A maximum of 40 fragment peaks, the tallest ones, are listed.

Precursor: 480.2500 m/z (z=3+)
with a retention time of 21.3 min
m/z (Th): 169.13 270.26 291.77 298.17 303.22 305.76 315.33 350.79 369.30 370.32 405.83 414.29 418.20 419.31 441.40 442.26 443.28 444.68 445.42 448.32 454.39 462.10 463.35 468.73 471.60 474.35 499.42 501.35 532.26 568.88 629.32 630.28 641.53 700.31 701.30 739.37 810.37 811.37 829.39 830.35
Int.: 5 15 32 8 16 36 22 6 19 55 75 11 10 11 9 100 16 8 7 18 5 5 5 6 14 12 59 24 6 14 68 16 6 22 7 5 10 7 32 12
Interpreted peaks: y3 +GAR at 303.22, y4 +N[+0.9840] at 418.20, y5 +N at 532.26, y6 +P at 629.32, y6++ at 315.33, y7 +A at 700.31, y7++ at 350.79, y8 +E at 829.39, y10++ +PA at 499.42, b1 +[+304.2071]-H at 442.26, b2++ +P at 270.26, b3++ +A at 305.76, b4 +E at 739.37, b4++ at 370.32, b5 +A at 810.37, b5++ at 405.83, b6++ +P at 454.39, b8++ +NN[+0.9840] at 568.88, b6-H2O++ at 445.42, a1 at 414.29, precursor-H2O+++ at 474.35, b1 isotope at 443.28, y6 isotope at 630.28, y7 isotope at 701.30, y8 isotope at 830.35
Top candidate: [+304.2071]-HPAEAPNN[+0.9840]GAR
Chance of being right: 99%
Modifications: a TMTpro tag on the N-terminus and deamidation on N8
Elemental formula: C54[13C]7H96N18[15N]2O20
Monoisotopic mass: 1437.7285 Da
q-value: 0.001
Protein: Insulin receptor substrate 4 (IRS4, O14654)
Location: 445-455
Organism: Homo sapiens
Neutral mass: 1437.728 Da
Order not fixed by the main ion series: G9-R11

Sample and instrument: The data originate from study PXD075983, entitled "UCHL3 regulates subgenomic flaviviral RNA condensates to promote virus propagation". Species: Homo sapiens. The sample: strain: HEK293; material: streptavidin pulldown of cell lysate; extract: biotinylated proteins (BASU proximity labelling, streptavidin enrichment); mixed conditions: ZIKV sfRNA-BoxB or control RNA motif, Zika virus or mock infection. Proteins were proteolysed with trypsin. The instrument in this experiment was Q Exactive HF; ions were fragmented by CID. MS2 resolution: low (0.5 m/z tolerance).